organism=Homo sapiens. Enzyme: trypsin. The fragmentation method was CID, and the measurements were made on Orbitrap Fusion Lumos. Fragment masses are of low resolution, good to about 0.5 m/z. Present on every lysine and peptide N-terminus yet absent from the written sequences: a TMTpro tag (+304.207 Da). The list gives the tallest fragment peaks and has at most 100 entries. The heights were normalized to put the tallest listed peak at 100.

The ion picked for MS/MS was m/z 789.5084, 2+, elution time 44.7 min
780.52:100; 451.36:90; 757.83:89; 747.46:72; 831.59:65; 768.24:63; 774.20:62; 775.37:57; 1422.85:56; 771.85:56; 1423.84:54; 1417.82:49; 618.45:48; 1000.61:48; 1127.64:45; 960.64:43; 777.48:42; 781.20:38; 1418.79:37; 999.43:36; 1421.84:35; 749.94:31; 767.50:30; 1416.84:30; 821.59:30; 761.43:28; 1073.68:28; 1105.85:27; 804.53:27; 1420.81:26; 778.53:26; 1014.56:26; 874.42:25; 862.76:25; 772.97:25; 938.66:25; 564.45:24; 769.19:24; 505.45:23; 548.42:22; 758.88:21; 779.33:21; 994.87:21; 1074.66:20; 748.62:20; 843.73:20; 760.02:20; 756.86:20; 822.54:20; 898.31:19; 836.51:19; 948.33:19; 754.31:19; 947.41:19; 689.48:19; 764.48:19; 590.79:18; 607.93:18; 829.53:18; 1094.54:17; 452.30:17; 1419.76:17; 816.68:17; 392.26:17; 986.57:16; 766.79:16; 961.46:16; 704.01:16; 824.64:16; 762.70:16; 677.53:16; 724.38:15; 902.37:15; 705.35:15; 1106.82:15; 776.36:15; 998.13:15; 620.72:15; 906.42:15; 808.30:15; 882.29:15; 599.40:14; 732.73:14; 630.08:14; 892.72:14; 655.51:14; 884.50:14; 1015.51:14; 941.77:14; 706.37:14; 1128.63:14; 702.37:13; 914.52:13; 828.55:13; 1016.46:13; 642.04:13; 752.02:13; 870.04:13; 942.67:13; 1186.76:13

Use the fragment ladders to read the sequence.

Precursor at m/z 789.5084 and 2+, hence neutral mass 1577.002 Da.

From a start of water plus a proton (19.018), the y ions read from the C-terminal end:
y1 451.36: +432.34 = K(+304.21)
y2 564.45: +113.09 = L/I
y3 677.53: +113.08 = L/I
y5 831.59: +154.06 = possibly G + P (order not shown)
y6 960.64: +129.05 = E
y7 1073.68: +113.04 = L/I
y8 1186.76: +113.08 = L/I
Remainder from the last y ion to MH+: 391.25 = S with the terminal +304.21

Starting from a proton (1.007), the b series reads from the N-terminus:
b1 392.26: +391.25 = S with the terminal +304.21
b2 505.45: +113.19 = L/I
b3 618.45: +113.00 = L/I
b4 747.46: +129.01 = E
b5 804.53: +57.07 = G
b7 1014.56: +210.03 = possibly L/I + P (order not shown)
b8 1127.64: +113.08 = L/I
Delta (MH+ - H2O - last b): 432.36 = K(+304.21)

Given the precursor mass, the b ion at 804.53 and the y ion at 677.53 break bonds that are 96.96 apart: P

The matching sequence is SIIEGPIIK, which has a calculated mass of 1577.005 Da. Telling L from I takes more than these masses.

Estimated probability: 0.99
Peak identities: b1 (392.26), y1 (451.36), y1 iso1 (452.30), b2 (505.45), y2 (564.45), b3 (618.45), y3 (677.53), b4 (747.46), b4 iso1 (748.62), precursor-H2O++ (780.52), b5 (804.53), y5 (831.59), y6 (960.64), y6 iso1 (961.46), b7 (1014.56), b7 iso1 (1015.51), y7 (1073.68), y7 iso1 (1074.66), b8 (1127.64), b8 iso1 (1128.63), y8 (1186.76)